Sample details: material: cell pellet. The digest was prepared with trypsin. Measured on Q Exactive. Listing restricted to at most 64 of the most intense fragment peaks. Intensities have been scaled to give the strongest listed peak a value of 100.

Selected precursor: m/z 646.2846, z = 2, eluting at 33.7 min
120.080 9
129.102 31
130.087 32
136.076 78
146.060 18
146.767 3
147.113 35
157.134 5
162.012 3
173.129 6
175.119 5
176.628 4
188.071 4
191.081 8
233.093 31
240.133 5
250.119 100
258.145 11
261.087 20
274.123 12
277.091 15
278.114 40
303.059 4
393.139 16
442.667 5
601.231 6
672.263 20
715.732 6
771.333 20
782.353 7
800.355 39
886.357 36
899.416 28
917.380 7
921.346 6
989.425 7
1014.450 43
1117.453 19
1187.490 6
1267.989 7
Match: NYDVAVTC[+57.0215]AEK + a sodium ion in place of a proton (+21.982 Da) (site open)
Match probability: 0.40
Explained peaks:
120.080 9 ?
129.102 31 y1-H2O
130.087 32 y1-NH3
136.076 78 immonium Y
146.060 18 ?
146.767 3 ?
147.113 35 y1
157.134 5 ?
162.012 3 ?
173.129 6 ?
175.119 5 ?
176.628 4 ?
188.071 4 ?
191.081 8 ?
233.093 31 ?
240.133 5 ?
250.119 100 a2
258.145 11 ?
261.087 20 b2-NH3
274.123 12 ?
277.091 15 ?
278.114 40 b2
303.059 4 ?
393.139 16 b3
442.667 5 ?
601.231 6 ?
672.263 20 ?
715.732 6 ?
771.333 20 ?
782.353 7 y7-H2O
800.355 39 y7
886.357 36 ?
899.416 28 y8
917.380 7 ?
921.346 6 ?
989.425 7 ?
1014.450 43 y9
1117.453 19 ?
1187.490 6 ?
1267.989 7 ?